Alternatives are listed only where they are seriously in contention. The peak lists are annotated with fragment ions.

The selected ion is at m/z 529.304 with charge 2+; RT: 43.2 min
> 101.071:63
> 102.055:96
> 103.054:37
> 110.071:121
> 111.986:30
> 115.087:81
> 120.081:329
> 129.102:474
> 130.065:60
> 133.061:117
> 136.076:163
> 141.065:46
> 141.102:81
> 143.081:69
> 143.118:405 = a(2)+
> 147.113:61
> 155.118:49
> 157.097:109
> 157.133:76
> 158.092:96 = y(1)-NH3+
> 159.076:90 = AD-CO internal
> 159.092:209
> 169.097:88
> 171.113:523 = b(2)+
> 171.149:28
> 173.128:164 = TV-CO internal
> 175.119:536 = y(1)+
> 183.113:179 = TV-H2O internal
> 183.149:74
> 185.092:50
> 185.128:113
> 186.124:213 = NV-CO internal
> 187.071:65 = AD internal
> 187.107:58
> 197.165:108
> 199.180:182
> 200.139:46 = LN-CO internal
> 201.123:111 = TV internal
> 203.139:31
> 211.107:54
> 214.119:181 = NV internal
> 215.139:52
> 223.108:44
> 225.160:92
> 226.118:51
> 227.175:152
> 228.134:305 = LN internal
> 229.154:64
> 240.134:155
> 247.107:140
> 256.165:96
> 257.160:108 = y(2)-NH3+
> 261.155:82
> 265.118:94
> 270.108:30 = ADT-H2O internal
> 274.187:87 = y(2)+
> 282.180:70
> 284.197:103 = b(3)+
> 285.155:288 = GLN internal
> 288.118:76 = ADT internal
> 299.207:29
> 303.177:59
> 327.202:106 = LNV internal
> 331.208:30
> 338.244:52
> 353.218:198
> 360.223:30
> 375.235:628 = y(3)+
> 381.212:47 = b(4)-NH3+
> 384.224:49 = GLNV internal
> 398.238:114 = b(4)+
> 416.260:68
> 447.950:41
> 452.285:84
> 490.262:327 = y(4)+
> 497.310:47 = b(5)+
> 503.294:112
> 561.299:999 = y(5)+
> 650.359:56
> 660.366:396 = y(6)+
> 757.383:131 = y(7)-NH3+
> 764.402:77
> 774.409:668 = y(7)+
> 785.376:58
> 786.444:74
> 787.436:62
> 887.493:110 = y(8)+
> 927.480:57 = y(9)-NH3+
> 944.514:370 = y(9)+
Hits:
  LGLNVADTVR (confidence 99%)
Modifications: none; Backbone bonds with an ion: 9 of 9; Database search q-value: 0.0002; Observed mass: 1056.593 Da

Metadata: The material is from Synechococcus elongatus PCC 7942 = FACHB-805. Conditions of this sample: strain: PCC 7942; material: isolated thylakoid membranes; genotype: wild type; medium: BG11; treatment: growth light (40 µmol photons m-2 s-1); time: 14 days. The digesting enzyme was trypsin. For these measurements the instrument was Q Exactive.